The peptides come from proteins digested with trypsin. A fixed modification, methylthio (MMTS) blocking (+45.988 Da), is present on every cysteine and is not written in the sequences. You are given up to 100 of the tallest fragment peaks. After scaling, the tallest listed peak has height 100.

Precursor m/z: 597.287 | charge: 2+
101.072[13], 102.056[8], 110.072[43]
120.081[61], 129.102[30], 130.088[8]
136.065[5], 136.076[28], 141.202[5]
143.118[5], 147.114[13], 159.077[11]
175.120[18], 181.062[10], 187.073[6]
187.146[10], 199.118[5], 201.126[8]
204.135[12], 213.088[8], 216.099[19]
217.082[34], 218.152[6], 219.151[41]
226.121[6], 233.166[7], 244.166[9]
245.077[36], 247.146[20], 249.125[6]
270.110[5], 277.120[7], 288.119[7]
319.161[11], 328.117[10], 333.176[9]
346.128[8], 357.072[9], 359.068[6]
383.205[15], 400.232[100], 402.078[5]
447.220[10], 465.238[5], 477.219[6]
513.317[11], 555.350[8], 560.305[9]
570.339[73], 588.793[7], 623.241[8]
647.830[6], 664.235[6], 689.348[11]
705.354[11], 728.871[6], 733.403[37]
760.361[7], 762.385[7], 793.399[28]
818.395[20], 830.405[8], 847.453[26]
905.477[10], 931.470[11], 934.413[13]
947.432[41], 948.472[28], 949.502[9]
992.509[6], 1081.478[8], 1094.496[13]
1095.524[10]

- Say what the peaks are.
    102.056 immonium E
  120.081 immonium F
  129.102 y1-H2O
  130.088 y1-NH3
  147.114 y1
  219.151 a2
  247.146 b2
  333.176 y3
  447.220 y4
  560.305 y5
  689.348 y6
  818.395 y7
  947.432 y8
  1094.496 y9

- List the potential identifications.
  VFEEEINGEK
Assignment confidence: almost certain

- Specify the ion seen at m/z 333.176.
  m/z 333.176, ion y3, the last 3 residues (GEK), charge 1+.

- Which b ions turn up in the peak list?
  b2.